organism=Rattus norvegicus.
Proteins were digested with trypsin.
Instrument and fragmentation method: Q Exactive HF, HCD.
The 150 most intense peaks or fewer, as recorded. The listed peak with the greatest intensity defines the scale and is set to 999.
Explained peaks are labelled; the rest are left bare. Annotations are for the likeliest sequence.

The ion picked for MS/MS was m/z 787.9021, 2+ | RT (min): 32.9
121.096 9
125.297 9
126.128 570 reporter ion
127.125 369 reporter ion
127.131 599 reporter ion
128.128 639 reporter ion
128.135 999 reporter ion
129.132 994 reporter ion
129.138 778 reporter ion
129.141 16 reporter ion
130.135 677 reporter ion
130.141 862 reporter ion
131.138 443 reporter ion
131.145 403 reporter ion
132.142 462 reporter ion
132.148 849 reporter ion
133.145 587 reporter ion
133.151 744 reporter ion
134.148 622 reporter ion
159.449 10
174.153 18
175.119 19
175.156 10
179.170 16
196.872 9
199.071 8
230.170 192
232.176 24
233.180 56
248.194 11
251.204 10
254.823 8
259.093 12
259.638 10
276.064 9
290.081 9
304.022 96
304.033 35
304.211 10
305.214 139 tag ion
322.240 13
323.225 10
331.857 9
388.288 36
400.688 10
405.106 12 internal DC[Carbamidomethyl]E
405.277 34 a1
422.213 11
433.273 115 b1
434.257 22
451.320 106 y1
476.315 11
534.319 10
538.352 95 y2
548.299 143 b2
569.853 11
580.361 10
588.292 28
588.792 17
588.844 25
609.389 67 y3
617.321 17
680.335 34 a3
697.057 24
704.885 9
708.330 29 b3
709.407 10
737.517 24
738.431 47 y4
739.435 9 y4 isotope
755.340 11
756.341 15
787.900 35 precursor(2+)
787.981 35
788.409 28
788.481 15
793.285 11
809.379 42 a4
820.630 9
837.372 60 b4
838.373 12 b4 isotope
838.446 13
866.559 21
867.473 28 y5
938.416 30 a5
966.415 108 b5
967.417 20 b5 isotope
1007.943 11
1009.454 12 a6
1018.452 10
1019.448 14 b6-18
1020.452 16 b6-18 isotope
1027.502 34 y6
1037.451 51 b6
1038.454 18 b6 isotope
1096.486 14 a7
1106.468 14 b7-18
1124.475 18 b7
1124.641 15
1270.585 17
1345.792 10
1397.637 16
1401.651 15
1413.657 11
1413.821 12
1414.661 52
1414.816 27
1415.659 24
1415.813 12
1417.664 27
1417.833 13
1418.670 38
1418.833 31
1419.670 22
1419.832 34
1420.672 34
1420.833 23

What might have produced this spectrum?
[TMTpro]-QDC[Carbamidomethyl]EEASK[TMTpro]
Certainty: 99%

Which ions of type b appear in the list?
b1, b2, b3, b4, b5, b6 and b7.

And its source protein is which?
Cingulin (Cgn, A0ABK0LBY8), residues 705 to 712; it is shared, with other genes numbering 1.